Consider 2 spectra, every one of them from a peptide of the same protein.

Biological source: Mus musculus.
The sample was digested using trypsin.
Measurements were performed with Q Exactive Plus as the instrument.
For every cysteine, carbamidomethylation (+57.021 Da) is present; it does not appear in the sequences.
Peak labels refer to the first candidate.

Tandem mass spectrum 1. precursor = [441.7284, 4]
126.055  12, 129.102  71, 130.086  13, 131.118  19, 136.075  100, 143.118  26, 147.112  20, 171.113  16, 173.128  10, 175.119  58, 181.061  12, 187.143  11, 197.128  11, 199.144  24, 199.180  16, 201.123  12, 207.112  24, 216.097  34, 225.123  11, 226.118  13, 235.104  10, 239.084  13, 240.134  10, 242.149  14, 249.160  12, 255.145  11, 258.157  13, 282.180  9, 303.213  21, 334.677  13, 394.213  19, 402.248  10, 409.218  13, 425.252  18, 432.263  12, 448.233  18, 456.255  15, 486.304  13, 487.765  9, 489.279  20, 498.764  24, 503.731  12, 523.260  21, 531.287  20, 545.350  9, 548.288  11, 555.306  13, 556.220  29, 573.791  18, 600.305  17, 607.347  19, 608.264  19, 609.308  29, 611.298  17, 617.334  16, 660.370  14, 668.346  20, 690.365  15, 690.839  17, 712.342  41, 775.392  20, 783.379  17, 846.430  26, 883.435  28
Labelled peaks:
mz,ion
136.08,Imm-Y
175.12,y1
225.12,b2-NH3
242.15,b2
303.21,y2
487.77,y8 2+
573.79,y10 2+
609.31,y11 2+
660.37,y5
690.84,y12 2+
775.39,y6
846.43,y7
Ranking:
  LQAAYAGDKADDIQ[Deamidated]KR	almost certain, 98%

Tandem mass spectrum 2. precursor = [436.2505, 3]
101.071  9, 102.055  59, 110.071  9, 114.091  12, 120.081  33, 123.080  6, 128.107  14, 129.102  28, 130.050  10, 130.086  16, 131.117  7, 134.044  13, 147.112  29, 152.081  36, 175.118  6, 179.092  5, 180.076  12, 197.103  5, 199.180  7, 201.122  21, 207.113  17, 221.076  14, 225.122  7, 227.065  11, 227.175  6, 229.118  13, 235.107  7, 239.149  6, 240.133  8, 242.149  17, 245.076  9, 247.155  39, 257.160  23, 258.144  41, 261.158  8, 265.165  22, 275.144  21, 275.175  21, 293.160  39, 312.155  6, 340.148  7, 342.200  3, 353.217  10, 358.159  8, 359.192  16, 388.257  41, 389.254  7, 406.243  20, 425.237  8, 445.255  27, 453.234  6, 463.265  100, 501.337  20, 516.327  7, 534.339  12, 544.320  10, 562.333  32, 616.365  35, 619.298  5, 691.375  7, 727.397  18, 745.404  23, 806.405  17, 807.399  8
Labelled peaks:
mz,ion
101.07,Imm-Q
102.06,Imm-E
110.07,Imm-H
129.10,y1-H2O
130.09,y1-NH3
147.11,y1
152.08,a1
180.08,b1
199.18,int LL-CO
201.12,int VE-CO
227.07,int ED-H2O
227.18,int LL
229.12,int VE
242.15,int LQ
245.08,int ED
257.16,y2-H2O
258.14,y2-NH3
265.17,a2
293.16,b2
340.15,int EDL-H2O
342.20,int DLL
358.16,int EDL
388.26,y3
406.24,b3
445.26,b4-H2O
463.27,b4
501.34,y4
534.34,a5
544.32,b5-H2O
562.33,b5
616.37,y5
691.38,b6
727.40,y6-H2O
745.40,y6
806.41,b7
Ranking:
  [Acetyl]-HLLGVEDLLQK	highly likely, 85%

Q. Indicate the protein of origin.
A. Spectrin beta chain, non-erythrocytic 1 (Sptbn1, Q62261).